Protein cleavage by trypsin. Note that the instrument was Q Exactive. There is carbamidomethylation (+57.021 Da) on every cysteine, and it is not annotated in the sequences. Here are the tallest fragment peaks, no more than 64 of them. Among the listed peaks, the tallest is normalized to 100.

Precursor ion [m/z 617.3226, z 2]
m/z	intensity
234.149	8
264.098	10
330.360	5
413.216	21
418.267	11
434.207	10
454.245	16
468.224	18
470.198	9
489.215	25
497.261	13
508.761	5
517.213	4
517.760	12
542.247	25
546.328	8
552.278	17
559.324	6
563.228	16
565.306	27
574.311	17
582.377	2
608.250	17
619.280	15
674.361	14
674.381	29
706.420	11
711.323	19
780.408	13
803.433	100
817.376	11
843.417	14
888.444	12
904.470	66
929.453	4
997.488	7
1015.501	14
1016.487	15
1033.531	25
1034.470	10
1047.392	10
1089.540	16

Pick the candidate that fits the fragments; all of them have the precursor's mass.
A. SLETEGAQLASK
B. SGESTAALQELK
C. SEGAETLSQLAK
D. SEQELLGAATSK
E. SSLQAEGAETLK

A = SLETEGAQLASK. Tally of matched b and y ions: 8 for A, 0 for B, 2 for C, 1 for D and 0 for E.

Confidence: near certain, 99%
Matched peaks: y2 234.149 | y4 418.267 | b5-H2O 542.247 | y5 546.328 | y7 674.381 | y8 803.433 | y9 904.470 | b9 929.453 | y10-H2O 1015.501 | y10-NH3 1016.487 | y10 1033.531